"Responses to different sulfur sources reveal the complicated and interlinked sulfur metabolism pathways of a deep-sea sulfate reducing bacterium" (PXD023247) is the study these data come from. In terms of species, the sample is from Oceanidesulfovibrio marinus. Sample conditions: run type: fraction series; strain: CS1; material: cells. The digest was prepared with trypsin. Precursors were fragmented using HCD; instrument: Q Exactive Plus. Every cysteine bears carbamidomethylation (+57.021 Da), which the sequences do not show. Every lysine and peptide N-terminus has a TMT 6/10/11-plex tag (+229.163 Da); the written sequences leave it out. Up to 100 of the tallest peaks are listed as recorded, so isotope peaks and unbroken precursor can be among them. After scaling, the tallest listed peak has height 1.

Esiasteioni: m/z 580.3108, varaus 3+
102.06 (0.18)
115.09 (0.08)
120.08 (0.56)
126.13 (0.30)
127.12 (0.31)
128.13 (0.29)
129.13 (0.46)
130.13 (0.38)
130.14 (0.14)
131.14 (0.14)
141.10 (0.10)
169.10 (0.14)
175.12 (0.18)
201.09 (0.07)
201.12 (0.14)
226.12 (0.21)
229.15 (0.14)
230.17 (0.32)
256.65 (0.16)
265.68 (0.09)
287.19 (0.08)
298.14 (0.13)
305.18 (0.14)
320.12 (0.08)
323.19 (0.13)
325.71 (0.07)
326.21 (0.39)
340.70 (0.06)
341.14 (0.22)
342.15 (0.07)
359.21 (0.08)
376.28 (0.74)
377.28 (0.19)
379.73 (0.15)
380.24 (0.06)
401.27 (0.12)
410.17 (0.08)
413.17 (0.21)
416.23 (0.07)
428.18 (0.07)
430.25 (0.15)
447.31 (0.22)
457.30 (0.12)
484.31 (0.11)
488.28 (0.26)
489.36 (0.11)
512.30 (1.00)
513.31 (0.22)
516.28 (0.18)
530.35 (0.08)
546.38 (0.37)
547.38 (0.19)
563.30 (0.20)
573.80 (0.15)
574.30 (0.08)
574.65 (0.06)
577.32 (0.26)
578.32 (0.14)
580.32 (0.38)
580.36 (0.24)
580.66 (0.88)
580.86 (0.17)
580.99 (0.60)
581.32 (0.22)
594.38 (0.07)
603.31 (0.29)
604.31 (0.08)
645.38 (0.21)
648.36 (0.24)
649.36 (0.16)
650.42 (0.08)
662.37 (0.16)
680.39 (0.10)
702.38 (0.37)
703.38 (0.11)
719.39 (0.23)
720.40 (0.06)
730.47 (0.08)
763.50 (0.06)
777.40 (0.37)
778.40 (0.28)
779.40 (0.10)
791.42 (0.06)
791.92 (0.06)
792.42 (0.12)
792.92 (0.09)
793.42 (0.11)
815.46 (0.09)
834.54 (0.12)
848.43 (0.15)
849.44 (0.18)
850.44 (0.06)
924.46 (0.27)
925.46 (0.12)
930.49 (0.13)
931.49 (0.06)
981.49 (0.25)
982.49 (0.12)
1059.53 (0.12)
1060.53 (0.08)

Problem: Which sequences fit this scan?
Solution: GPQPAEDIVDALER
Certainty: 0.99
Other candidates: none in contention

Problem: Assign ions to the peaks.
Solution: 102.06 E immonium; 126.13 tag reporter; 127.12 tag reporter; 128.13 tag reporter; 129.13 tag reporter; 130.13 tag reporter; 130.14 tag reporter; 131.14 tag reporter; 175.12 y1; 230.17 whole tag; 287.19 b1; 298.14 PAE internal; 413.17 PAED internal; 484.31 a3; 488.28 y4; 512.30 b3; 513.31 b3 isotope; 603.31 y5; 604.31 y5 isotope; 680.39 b5; 702.38 y6; 703.38 y6 isotope; 791.42 b6-H2O; 815.46 y7; 924.46 b7; 925.46 b7 isotope; 930.49 y8; 931.49 y8 isotope; 1059.53 y9; 1060.53 y9 isotope
Likely co-fragmented peptide: EAFAEAPQDSFVTM(ox)GIK (4+), giving 376.28 y1; 430.25 b2; 489.36 y2; 546.38 y3; 577.32 b3; 648.36 b4; 777.40 b5; 848.43 b6